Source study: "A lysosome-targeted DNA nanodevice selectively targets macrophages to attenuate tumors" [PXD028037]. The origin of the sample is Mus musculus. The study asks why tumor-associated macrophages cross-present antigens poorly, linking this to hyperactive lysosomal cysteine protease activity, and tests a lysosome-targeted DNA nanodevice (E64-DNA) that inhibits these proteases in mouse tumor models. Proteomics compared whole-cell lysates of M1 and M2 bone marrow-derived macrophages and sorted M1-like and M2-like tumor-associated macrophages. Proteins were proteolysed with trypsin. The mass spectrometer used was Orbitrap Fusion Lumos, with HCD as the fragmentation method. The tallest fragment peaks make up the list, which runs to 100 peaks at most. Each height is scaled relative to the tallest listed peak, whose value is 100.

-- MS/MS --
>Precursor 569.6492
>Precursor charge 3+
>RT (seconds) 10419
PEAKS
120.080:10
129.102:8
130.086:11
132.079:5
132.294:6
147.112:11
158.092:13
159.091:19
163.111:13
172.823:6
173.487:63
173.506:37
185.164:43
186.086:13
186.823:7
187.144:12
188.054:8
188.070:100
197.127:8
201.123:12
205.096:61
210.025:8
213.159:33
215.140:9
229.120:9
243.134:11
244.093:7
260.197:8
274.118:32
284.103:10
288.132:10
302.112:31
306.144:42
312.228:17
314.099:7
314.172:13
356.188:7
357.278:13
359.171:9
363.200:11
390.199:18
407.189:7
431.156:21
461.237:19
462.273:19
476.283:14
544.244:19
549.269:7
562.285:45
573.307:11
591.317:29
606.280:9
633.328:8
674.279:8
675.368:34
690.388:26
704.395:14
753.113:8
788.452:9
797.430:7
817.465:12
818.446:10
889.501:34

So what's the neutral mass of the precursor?
First m/z − 1.00728, then × 3: 1705.926 Da.

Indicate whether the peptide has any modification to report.
No.

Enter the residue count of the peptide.
17 residues long.

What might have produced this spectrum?
NALGYSLVTLLTAGGEK
Posterior probability: 0.99

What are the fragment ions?
147.112 [y1]; 390.199 [y4]; 461.237 [y5]; 562.285 [y6]; 675.368 [y7]; 788.452 [y8]; 889.501 [y9]; 186.086 [b2]; 356.188 [b4]; 606.280 [b6]; 818.446 [b8]; 129.102 [y1-H2O]; 130.086 [y1-NH3]; 158.092 [a2]; 244.093 [internal GGE]
Looks chimeric with: DWEIEVDQVEAMIK (3+), giving 260.197 [y2]; 302.112 [b2]; 431.156 [b3]; 462.273 [y4]; 544.244 [b4]; 591.317 [y5]; 690.388 [y6]